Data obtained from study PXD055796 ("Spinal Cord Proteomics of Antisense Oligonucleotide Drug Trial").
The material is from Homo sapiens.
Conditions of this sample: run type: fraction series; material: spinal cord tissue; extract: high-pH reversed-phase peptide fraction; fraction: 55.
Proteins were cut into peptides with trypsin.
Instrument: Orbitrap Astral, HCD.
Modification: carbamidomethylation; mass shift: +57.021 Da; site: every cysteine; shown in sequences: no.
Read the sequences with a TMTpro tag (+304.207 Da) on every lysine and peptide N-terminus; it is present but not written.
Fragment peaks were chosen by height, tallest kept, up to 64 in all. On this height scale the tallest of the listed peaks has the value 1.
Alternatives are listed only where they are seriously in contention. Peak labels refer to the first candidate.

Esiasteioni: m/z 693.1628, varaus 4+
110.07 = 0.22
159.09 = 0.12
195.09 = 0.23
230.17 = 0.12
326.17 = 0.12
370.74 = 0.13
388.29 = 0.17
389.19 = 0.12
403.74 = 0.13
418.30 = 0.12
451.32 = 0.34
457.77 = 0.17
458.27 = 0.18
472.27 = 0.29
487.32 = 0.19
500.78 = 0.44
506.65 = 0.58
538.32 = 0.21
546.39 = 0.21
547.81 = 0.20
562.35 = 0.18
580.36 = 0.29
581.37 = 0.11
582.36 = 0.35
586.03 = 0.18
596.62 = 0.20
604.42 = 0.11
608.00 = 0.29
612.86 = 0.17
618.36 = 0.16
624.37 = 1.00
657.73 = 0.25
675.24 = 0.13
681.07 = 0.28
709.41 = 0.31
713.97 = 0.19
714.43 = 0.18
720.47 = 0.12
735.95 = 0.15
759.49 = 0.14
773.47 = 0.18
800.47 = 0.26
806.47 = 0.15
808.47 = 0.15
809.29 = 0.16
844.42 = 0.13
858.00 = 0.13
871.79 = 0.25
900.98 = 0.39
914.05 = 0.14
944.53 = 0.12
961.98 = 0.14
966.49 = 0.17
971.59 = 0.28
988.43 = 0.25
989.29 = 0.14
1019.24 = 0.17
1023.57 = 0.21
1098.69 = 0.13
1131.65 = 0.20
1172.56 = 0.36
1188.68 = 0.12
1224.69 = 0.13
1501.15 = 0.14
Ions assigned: 110.07 [H immonium], 418.30 [b1], 451.32 [y1], 472.27 [b6^2], 487.32 [b2-H2O], 500.78 [b7^2], 582.36 [y2], 586.03 [b11^3], 612.86 [y8^2], 624.37 [b12^3], 681.07 [b14^3], 773.47 [b9^2], 800.47 [y4], 806.47 [b5], 914.05 [y11^2], 1224.69 [y8]
Putative peptide: ISPFGHGLKPLDVAFMK
Confidence in the match: 0.99
Next best: -
Elemental formula: C112[13C]21H212N24[15N]6O30S; Monoisotopic mass: 2768.6233 Da; Intensity explained: 33%; Cleavages seen: 11 of 16; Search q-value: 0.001; From protein: Septin-2 (SEPTIN2, Q15019); Residues: 153-169; Taxon: Homo sapiens; Peptide ends: one end was not made by the enzyme; Order not fixed by the main ion series: S2-G5, L8-K9, P10-L11